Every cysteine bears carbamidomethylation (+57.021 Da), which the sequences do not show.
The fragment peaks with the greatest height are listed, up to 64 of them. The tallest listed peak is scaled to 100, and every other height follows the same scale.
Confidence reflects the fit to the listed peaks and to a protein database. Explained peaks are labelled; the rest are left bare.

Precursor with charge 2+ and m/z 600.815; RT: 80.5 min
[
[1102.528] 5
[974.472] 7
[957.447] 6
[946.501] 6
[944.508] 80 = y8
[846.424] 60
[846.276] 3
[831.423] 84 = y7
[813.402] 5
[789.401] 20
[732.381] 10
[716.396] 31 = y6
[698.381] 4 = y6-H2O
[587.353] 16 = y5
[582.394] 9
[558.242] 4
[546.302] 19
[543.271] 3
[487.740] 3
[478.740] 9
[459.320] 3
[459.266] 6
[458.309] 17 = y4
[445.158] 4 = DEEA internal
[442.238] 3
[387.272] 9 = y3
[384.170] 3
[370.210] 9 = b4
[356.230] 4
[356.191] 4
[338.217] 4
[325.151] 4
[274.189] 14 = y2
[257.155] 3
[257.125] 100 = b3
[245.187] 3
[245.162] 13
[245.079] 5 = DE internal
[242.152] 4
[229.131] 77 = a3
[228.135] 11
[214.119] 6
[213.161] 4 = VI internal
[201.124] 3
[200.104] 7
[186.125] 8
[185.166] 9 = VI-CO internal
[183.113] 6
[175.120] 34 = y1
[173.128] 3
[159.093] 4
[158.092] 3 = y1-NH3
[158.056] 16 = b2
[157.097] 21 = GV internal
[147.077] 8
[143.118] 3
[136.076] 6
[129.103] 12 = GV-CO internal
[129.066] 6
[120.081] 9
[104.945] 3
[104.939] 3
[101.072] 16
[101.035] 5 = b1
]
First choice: (+43.01)-GGVIDEEALVR
Reliability: 85%
Alternatives: none found
Modified residues: carbamylation on the N-terminus
Matched intensity: 63%
Bonds covered: 10 of 10
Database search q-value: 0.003
From protein: D-3-phosphoglycerate dehydrogenase (AXG93_1333s1150, A0A176WQX5)
Residues: 320-330
Species: Marchantia polymorpha

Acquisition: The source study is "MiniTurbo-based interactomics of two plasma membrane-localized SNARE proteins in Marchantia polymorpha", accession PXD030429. Sampled organism(s): Marchantia polymorpha. Enzyme: trypsin. MS/MS on Q Exactive, fragmentation by HCD.